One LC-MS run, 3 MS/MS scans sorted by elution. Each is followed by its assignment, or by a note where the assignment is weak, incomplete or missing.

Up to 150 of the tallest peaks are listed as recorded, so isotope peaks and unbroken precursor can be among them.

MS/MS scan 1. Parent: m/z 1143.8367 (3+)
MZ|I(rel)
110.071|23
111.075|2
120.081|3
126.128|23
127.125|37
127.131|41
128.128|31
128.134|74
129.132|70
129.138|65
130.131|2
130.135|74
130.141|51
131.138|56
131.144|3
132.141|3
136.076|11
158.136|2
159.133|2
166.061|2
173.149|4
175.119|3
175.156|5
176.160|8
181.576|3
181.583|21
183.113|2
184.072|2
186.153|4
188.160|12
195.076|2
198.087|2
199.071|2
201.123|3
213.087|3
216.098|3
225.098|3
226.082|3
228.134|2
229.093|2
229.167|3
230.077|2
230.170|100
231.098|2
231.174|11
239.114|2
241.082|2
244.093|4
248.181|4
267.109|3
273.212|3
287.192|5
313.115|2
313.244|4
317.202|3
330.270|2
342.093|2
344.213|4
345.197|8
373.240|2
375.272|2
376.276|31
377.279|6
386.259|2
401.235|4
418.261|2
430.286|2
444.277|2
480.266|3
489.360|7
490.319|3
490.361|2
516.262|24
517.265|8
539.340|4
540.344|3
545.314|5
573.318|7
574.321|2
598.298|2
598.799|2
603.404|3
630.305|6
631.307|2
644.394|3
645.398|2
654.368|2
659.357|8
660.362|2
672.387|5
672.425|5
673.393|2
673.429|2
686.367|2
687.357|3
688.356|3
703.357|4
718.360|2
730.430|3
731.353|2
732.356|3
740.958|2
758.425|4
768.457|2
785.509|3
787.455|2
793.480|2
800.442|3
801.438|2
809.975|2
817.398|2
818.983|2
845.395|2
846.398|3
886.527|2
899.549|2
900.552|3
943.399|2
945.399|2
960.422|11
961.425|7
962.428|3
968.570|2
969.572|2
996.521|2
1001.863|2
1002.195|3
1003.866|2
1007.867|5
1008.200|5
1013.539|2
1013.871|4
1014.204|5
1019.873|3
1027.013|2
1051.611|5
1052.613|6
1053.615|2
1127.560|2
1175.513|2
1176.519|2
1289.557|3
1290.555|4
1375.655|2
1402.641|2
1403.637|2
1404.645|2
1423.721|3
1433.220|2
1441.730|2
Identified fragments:
376.28  y1 +K[TMT6plex]
489.36  y2 +L
603.40  y3 +N
287.19  b1 +[TMT6plex]-G
401.24  b2 +N
516.26  b3 +D
630.31  b4 +N
731.35  b5 +T
845.40  b6 +N
960.42  b7 +D
1175.51  b9 +TN
1289.56  b10 +N
1402.64  b11 +L
672.43  y4-H3PO4
785.51  y5-H3PO4
899.55  y6-H3PO4
943.40  b7-NH3
373.24  a2
703.36  a5
817.40  a6
230.17  intact tag
126.13  reporter
127.13  reporter
127.13  reporter
128.13  reporter
128.13  reporter
129.13  reporter
129.14  reporter
130.13  reporter
130.14  reporter
130.14  reporter
131.14  reporter
131.14  reporter
132.14  reporter 13C
231.17  intact tag 13C
377.28  y1 13C
490.36  y2 13C
517.27  b3 13C
631.31  b4 13C
673.43  y4-H3PO4 13C
961.43  b7 13C
962.43  b7 13C2
1176.52  b9 13C
1290.56  b10 13C
1403.64  b11 13C
1404.65  b11 13C2
Candidate: [TMT6plex]-GNDNTNDTNNLS[Phospho]S[Phospho]AK[TMT6plex]TS[Phospho]NIS[Phospho]NLK[TMT6plex] (prob. 0.35) or [TMT6plex]-GNDNTNDTNNLSS[Phospho]AK[TMT6plex]T[Phospho]S[Phospho]NIS[Phospho]NLK[TMT6plex] (prob. 0.25) or [TMT6plex]-GNDNTNDTNNLS[Phospho]SAK[TMT6plex]T[Phospho]S[Phospho]NIS[Phospho]NLK[TMT6plex] (prob. 0.20) or [TMT6plex]-GNDNTNDTNNLS[Phospho]S[Phospho]AK[TMT6plex]T[Phospho]SNIS[Phospho]NLK[TMT6plex] (prob. 0.15)

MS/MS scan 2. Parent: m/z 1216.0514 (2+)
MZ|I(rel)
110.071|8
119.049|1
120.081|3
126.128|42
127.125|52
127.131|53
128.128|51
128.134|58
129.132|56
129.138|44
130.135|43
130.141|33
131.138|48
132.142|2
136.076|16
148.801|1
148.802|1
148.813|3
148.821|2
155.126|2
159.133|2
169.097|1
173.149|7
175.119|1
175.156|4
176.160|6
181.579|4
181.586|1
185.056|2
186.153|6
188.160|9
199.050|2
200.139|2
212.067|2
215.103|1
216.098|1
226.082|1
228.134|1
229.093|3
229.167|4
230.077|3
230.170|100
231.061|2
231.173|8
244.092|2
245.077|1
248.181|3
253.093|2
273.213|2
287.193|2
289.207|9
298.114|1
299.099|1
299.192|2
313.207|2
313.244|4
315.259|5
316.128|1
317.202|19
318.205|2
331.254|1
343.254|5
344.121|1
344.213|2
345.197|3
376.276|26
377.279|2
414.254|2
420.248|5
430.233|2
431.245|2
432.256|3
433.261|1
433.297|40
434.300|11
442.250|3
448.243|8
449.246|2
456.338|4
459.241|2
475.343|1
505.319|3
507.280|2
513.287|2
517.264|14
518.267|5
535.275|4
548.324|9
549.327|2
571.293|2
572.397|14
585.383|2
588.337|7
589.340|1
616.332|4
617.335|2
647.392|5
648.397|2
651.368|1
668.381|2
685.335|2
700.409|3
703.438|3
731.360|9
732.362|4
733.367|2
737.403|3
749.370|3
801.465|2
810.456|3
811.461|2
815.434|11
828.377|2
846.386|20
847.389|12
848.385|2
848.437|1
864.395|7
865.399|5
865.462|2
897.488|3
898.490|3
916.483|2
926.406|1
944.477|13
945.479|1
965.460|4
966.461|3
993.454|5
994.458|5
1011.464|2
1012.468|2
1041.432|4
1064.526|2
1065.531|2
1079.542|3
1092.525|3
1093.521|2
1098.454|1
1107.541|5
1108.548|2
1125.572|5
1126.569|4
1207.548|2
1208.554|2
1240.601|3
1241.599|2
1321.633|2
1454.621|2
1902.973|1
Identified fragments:
376.28  y1 +K[TMT6plex]
433.30  y2 +G
548.32  y3 +D
647.39  y4 +V
810.46  y5 +Y
317.20  b1 +[TMT6plex]-S
448.24  b2 +M
535.28  b3 +S
749.37  b5 +VD
864.40  b6 +D
1011.46  b7 +F
430.23  b2-H2O
517.26  b3-H2O
616.33  b4-H2O
731.36  b5-H2O
846.39  b6-H2O
993.45  b7-H2O
1092.53  b8-H2O
1207.55  b9-H2O
289.21  a1
420.25  a2
507.28  a3
344.12  int(N[Deamidated]NN)
120.08  imm(F)
136.08  imm(Y)
230.17  intact tag
126.13  reporter
127.13  reporter
127.13  reporter
128.13  reporter
128.13  reporter
129.13  reporter
129.14  reporter
130.14  reporter
130.14  reporter
131.14  reporter
132.14  reporter 13C
231.17  intact tag 13C
318.21  b1 13C
377.28  y1 13C
434.30  y2 13C
449.25  b2 13C
518.27  b3-H2O 13C
549.33  y3 13C
617.34  b4-H2O 13C
648.40  y4 13C
732.36  b5-H2O 13C
733.37  b5-H2O 13C2
811.46  y5 13C
847.39  b6-H2O 13C
848.39  b6-H2O 13C2
865.40  b6 13C
994.46  b7-H2O 13C
1012.47  b7 13C
1093.52  b8-H2O 13C
1208.55  b9-H2O 13C
Candidate: [TMT6plex]-SMSVDDFVN[Deamidated]NNS[Phospho]YVDGK[TMT6plex] with an M+1 precursor (prob. 0.40) or [TMT6plex]-SMSVDDFVNNN[Deamidated]S[Phospho]YVDGK[TMT6plex] with an M+1 precursor (prob. 0.20) or [TMT6plex]-SMSVDDFVNN[Deamidated]NS[Phospho]YVDGK[TMT6plex] with an M+1 precursor (prob. 0.15) or [TMT6plex]-SMS[Phospho]VDDFVNNNSYVDGK[TMT6plex] with an M+2 precursor (prob. 0.15)

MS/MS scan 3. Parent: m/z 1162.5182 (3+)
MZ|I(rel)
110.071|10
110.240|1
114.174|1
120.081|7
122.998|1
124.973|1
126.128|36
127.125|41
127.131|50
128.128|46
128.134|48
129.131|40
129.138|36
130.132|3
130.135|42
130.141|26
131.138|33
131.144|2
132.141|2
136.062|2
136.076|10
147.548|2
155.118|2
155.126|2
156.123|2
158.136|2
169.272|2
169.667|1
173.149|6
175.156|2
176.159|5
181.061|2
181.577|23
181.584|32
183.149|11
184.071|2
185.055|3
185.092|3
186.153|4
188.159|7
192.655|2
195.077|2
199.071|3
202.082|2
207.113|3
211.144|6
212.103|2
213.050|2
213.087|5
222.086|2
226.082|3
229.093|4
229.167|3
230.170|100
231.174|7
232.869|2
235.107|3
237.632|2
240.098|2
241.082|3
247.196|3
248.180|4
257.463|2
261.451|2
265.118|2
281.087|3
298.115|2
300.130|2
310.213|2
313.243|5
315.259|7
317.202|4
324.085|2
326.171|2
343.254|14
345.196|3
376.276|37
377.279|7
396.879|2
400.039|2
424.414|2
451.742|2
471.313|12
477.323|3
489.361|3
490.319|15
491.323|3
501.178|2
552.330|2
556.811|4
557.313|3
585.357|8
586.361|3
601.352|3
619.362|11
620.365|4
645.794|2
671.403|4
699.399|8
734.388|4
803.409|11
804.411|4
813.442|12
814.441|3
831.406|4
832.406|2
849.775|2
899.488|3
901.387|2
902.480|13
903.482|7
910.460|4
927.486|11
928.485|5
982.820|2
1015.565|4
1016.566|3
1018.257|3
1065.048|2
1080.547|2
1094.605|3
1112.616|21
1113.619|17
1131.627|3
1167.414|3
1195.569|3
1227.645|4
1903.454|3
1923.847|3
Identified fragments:
376.28  y1 +K[TMT6plex]
490.32  y2 +N
619.36  y3 +E
734.39  y4 +D
901.39  y5 +S[Phospho]
343.25  b1 +[TMT6plex]-I
471.31  b2 +Q
585.36  b3 +N
699.40  b4 +N
813.44  b5 +N
927.49  b6 +N
601.35  y3-H2O
803.41  y5-H3PO4
902.48  y6-H3PO4
451.74  y6-H3PO4++
1015.57  y7-H3PO4
1112.62  y8-H3PO4
556.81  y8-H3PO4++
1227.65  y9-H3PO4
910.46  b6-NH3
315.26  a1
671.40  a4
899.49  a6
310.21  int(PLV)
326.17  int(LDP)
120.08  imm(F)
230.17  intact tag
126.13  reporter
127.13  reporter
127.13  reporter
128.13  reporter
128.13  reporter
129.13  reporter
129.14  reporter
130.13  reporter
130.14  reporter
130.14  reporter
131.14  reporter
131.14  reporter
132.14  reporter 13C
231.17  intact tag 13C
377.28  y1 13C
491.32  y2 13C
557.31  y8-H3PO4++ 13C
586.36  b3 13C
620.37  y3 13C
804.41  y5-H3PO4 13C
814.44  b5 13C
903.48  y6-H3PO4 13C
928.49  b6 13C
1016.57  y7-H3PO4 13C
1113.62  y8-H3PO4 13C
Candidate: [TMT6plex]-IQNNNNM[Oxidation]S[Phospho]DENNSFVLDPLVS[Phospho]DENK[TMT6plex] with an M+1 precursor (prob. 0.60) or [TMT6plex]-IQNNNNM[Oxidation]SDENNS[Phospho]FVLDPLVS[Phospho]DENK[TMT6plex] with an M+1 precursor (prob. 0.35)

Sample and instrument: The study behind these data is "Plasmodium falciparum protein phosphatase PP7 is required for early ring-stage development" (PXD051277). This sample is of Plasmodium falciparum 3D7 origin. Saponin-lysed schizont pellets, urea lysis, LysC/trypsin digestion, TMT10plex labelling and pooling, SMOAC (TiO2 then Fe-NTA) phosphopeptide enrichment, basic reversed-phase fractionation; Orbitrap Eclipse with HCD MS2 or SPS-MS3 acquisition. Sample conditions: strain: 3D7 DiCre PP7-HA:loxP; material: schizonts (saponin-lysed parasite pellet); medium: RPMI 1640 with Albumax II in human erythrocytes; extract: SMOAC phosphopeptide enrichment, basic reversed-phase fractionation; tmt channels: vehicle (DMSO) vs rapamycin-induced PP7 disruption, 5 each; fraction: fraction 4. Digestion of the proteins employed trypsin. Recorded with HCD fragmentation (instrument: Orbitrap Eclipse).